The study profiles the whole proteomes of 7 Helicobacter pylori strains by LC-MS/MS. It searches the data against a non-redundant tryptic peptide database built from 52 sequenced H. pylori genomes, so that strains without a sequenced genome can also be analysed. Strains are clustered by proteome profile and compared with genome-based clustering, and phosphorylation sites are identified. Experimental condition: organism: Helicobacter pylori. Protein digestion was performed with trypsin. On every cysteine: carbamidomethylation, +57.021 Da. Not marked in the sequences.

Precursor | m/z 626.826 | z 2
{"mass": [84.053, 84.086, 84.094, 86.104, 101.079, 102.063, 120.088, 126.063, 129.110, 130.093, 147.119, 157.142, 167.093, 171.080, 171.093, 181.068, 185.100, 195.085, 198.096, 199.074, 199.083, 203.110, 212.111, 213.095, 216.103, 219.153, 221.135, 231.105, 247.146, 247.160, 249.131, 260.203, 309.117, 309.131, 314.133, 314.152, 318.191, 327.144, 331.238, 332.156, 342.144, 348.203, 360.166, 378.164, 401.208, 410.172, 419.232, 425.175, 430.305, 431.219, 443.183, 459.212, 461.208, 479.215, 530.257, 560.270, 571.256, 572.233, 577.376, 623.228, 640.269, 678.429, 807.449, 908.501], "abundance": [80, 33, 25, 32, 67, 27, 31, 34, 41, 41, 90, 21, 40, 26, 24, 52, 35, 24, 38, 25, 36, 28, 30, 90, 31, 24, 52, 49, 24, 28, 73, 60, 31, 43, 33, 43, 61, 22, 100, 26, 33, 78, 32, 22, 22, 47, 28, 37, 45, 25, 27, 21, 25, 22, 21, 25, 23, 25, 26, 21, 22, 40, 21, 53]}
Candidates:
1. ESQTETFVAIK: good
Mods: none
Chemical formula: C55H89N13O20
Intensity explained: 15%
Bond coverage: 7 of 10
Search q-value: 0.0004
Protein match: Glucose-6-phosphate 1-dehydrogenase (zwf, P56110)
Species: Helicobacter pylori
Precursor neutral mass: 1251.637 Da
Order not fixed by the main ion series: E1-Q3, I10-K11
Interpreted peaks:
199.074	b2-H2O
260.203	y2
331.238	y3
430.305	y4
577.376	y5
678.429	y6
807.449	y7
908.501	y8